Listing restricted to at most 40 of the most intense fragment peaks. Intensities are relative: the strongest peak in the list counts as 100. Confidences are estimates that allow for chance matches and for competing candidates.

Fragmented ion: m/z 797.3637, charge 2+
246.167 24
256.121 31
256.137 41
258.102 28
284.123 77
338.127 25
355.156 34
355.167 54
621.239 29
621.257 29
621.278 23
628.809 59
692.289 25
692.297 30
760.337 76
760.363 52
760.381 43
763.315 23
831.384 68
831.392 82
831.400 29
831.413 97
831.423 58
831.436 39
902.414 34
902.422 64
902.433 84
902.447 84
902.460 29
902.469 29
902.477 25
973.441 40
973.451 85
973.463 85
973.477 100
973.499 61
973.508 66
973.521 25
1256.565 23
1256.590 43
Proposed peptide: (pyro)-QPEPGEAAAGGAAEEAR (fairly confident)
Mods: cyclisation to pyroglutamate on the N-terminus | Calculated monoisotopic mass: 1592.7067 Da | Backbone bonds with an ion: 5 of 16 | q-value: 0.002 | Source protein: Golgi resident protein GCP60 (ACBD3, Q9H3P7) | Protein positions: 57-73 | Organism: Homo sapiens | Neutral mass: 1592.713 Da | Order taken from the database: Q1-E3, P4-E6, G10-R17
Peak assignments:
246.167 24 unknown
256.121 31 unknown
256.137 41 unknown
258.102 28 unknown
284.123 77 int(EPG)
338.127 25 b(3)
355.156 34 int(PGEA)
355.167 54 unknown
621.239 29 unknown
621.257 29 b(6)
621.278 23 unknown
628.809 59 y(14)^2+
692.289 25 b(7)
692.297 30 unknown
760.337 76 unknown
760.363 52 y(8)
760.381 43 unknown
763.315 23 b(8)
831.384 68 unknown
831.392 82 y(9)
831.400 29 unknown
831.413 97 unknown
831.423 58 unknown
831.436 39 unknown
902.414 34 unknown
902.422 64 unknown
902.433 84 y(10)
902.447 84 unknown
902.460 29 unknown
902.469 29 unknown
902.477 25 unknown
973.441 40 unknown
973.451 85 unknown
973.463 85 y(11)
973.477 100 unknown
973.499 61 unknown
973.508 66 unknown
973.521 25 unknown
1256.565 23 unknown
1256.590 43 y(14)

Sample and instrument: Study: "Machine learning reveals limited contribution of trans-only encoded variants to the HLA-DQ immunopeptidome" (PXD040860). Organism of origin: Homo sapiens. Sample conditions: run type: fraction series; strain: IHW09031; material: HLA-homozygous B lymphoblastoid cells; medium: RPMI with 15% fetal bovine serum and sodium pyruvate; extract: HLA-DQ-bound peptides (SPVL3 antibody affinity eluate); fraction: RP-HPLC fraction 17. Protease treatment was omitted before the peptides were measured. Source instrument: TripleTOF 5600.